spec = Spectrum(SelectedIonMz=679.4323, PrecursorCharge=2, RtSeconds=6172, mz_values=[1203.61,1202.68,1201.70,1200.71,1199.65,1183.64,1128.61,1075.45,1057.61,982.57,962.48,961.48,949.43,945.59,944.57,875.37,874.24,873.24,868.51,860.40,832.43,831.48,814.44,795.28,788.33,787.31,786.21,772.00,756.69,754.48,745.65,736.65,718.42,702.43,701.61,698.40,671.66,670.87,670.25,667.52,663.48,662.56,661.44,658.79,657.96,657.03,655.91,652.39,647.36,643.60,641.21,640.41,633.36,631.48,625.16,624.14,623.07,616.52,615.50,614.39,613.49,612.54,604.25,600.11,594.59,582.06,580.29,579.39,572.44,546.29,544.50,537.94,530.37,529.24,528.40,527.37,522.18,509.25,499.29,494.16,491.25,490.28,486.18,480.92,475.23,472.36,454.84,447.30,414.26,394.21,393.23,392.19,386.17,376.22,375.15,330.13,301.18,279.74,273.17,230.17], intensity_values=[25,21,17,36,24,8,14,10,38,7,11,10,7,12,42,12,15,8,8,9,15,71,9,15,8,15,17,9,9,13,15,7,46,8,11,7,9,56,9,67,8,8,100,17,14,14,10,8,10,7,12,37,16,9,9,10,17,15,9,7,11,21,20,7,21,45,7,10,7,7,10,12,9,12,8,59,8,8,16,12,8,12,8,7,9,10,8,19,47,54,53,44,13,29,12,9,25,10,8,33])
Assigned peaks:
376.22 y1
490.28 y2
604.25 y3
718.42 y4
831.48 y5
944.57 y6
1057.61 y7
301.18 b1
414.26 b2
527.37 b3
640.41 b4
754.48 b5
868.51 b6
982.57 b7
814.44 y5-NH3
509.25 b3-H2O
273.17 a1
499.29 a3
670.87 p-H2O^2
528.40 b3 isotope
832.43 y5 isotope
945.59 y6 isotope
Call: (tmt)-ALILNNNK(tmt) (confidence 99%)
Formula: C55[13C]8H110N14[15N]2O16; Theoretical neutral mass: 1356.8495 Da; Share of listed intensity explained: 32%; Backbone bonds with an ion: 7 of 7; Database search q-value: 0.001; Taxon: Mus musculus; Specificity: one end was not made by the enzyme

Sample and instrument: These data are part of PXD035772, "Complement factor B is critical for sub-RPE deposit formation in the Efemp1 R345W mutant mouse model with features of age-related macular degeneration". The sample was obtained from Mus musculus. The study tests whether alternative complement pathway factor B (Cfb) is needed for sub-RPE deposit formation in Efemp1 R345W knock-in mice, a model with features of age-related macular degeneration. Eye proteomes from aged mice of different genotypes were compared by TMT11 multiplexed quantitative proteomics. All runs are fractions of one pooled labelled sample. Digested with trypsin. Instrument: Orbitrap Fusion Lumos (fragmentation by CID). Fragment tolerance: 0.5 m/z.